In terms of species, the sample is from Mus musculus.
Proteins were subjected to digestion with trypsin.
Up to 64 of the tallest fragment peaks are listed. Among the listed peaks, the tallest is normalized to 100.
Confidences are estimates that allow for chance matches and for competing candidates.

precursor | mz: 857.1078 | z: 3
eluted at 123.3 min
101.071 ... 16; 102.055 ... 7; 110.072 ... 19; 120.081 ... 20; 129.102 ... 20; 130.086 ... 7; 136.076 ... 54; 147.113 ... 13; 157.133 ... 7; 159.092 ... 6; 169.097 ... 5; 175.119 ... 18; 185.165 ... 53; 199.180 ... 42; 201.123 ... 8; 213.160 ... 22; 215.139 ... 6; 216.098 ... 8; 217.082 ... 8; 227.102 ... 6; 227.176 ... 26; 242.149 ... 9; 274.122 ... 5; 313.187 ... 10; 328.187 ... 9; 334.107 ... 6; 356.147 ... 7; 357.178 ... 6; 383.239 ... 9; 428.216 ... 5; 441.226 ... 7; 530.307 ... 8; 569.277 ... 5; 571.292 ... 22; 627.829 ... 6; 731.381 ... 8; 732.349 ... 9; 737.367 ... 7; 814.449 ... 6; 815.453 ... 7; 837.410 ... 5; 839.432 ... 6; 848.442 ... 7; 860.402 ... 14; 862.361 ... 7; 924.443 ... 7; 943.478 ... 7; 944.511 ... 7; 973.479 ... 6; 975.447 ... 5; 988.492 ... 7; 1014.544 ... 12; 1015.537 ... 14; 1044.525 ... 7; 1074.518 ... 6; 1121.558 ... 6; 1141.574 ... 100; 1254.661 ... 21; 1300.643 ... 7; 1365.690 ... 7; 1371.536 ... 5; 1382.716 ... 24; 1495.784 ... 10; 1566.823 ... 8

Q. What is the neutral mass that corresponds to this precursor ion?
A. The m/z less the proton mass (1.00728), all multiplied by 3, is 2568.302 Da.

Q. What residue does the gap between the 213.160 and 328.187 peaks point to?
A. The gap equals 115.027 and corresponds to aspartate (D), which has a residue mass of 115.027.

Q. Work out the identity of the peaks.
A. 175.119 y1 +R | 441.226 y3 +HE | 569.277 y4 +Q | 732.349 y5 +Y | 860.402 y6 +Q | 973.479 y7 +L | 1044.525 y8 +A | 1141.574 y9 +P | 571.292 y9^2 | 1254.661 y10 +L | 627.829 y10^2 | 1382.716 y11 +Q | 1495.784 y12 +I | 1566.823 y13 +A | 1121.558 y19^2 | 213.160 b2 +LV | 328.187 b3 +D | 1074.518 b10 | 1365.690 y11-NH3 | 839.432 y14-NH3^2 | 185.165 a2 | 169.097 int(PA) | 217.082 int(DT) | 242.149 int(IQ) | 313.187 int(IQA) | 334.107 int(SMD) | 357.178 int(DIQ) | 428.216 int(DIQA) | 101.071 imm(Q) | 102.055 imm(E) | 110.072 imm(H) | 136.076 imm(Y)

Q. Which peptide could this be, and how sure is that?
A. LVDTSMDIQAIQLPALQYQHER
Probability: 0.99
Lower-ranked matches: none close

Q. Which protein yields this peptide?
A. Phospholipid-transporting ATPase ABCA3 (Abca3, Q8R420), residues 842 to 863.

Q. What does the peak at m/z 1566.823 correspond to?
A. It is y13 at m/z 1566.823: the last 13 residues (AIQLPALQYQHER), charge 1+.